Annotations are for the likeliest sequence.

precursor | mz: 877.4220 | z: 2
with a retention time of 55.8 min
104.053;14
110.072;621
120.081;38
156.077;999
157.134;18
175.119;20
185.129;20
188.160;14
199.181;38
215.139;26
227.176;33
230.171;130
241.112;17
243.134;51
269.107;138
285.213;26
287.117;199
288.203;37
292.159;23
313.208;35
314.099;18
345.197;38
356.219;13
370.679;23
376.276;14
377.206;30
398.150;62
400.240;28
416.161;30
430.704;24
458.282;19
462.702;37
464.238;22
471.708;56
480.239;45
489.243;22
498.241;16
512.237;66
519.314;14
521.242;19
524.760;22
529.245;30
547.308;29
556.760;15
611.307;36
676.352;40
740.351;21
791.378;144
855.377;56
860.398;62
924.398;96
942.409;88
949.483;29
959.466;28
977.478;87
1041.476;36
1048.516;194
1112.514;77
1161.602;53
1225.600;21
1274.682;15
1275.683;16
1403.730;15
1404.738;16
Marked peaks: 156.077 = y1 +H; 287.117 = y2 +M; 416.161 = y3 +E; 529.245 = y4 +L; 377.206 = b1 +(+229.16)-M(+15.99); 464.238 = b2 +S; 611.307 = b3 +F; 740.351 = b4 +E; 855.377 = b5 +D; 942.409 = b6 +S; 1041.476 = b7 +V; 1112.514 = b8 +A; 1225.600 = b9 +I; 269.107 = y2-H2O; 398.150 = y3-H2O; 400.240 = b2-CH4SO; 547.308 = b3-CH4SO; 676.352 = b4-CH4SO; 791.378 = b5-CH4SO; 924.398 = b6-H2O; 977.478 = b7-CH4SO; 1048.516 = b8-CH4SO; 1161.602 = b9-CH4SO; 1274.682 = b10-CH4SO; 1403.730 = b11-CH4SO; 157.134 = internal AI-CO; 185.129 = internal AI; 199.181 = internal IL-CO; 215.139 = internal LE-CO; 227.176 = internal IL; 243.134 = internal LE; 356.219 = internal ILE; 104.053 = Imm-M; 110.072 = Imm-H; 120.081 = Imm-F; 230.171 = whole tag; 1275.683 = b10-CH4SO 13C; 1404.738 = b11-CH4SO 13C
ID: (+229.16)-M(+15.99)SFEDSVAILEMH - 99%
Modifications: a TMT 6/10/11-plex tag on the N-terminus and oxidation on M1 | Chemical formula: C73[13C]4H121N16[15N]O25S2 | Monoisotopic mass: 1752.8265 Da | Error: +1.7 ppm | Share of listed intensity explained: 83% | Bonds covered: 12 of 12 | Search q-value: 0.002 | Source protein: Titin (Ttn, A2ASS6) | Neutral mass: 1752.829 Da | Cleavage: one end was not made by the enzyme

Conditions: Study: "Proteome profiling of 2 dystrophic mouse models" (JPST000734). Sample origin: Mus musculus. Sample details: strain: C57BL/6 background; material: tibialis anterior muscle; health: mixed: healthy and Duchenne muscular dystrophy models; multiplexed genotypes: wild type, mdx, mdx52 (3 mice each); fraction: IEF fraction 18. The proteins had been digested by trypsin. Which instrument and fragmentation? Q Exactive and HCD.